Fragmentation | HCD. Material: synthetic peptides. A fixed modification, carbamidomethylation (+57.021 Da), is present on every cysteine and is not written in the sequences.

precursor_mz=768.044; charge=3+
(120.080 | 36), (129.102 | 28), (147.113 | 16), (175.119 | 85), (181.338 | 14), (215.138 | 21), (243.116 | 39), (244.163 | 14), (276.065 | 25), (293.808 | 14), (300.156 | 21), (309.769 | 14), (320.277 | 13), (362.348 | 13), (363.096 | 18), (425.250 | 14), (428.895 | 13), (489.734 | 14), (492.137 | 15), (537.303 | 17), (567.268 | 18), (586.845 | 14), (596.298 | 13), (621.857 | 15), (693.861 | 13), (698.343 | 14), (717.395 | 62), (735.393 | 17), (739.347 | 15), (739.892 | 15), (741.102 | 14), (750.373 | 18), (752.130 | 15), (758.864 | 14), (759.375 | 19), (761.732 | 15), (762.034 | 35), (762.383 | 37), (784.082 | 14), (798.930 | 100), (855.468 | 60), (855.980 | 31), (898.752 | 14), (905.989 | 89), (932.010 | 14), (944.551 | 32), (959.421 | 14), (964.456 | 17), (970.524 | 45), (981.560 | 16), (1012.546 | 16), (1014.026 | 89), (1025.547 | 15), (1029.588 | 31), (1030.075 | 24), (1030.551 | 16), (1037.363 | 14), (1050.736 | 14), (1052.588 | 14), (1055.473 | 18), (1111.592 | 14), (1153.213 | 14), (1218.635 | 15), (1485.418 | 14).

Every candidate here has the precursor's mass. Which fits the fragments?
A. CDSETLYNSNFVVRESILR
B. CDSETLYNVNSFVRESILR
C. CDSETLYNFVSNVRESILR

Which one? C, CDSETLYNFVSNVRESILR. Matched fragment ions of the b and y series: 10 for A, 10 for B and 12 for C.

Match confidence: 99%
Interpreted peaks: imm(F) at 120.080 | y1 at 175.119 | internal-TL at 215.138 | b2 at 276.065 | b3 at 363.096 | b4 at 492.137 | y9^2 at 537.303 | y10^2 at 586.845 | y12^2 at 717.395 | parent-18^3 at 762.034 | y13^2 at 798.930 | y14^2 at 855.468 | y15^2 at 905.989 | y16^2 at 970.524 | y17^2 at 1014.026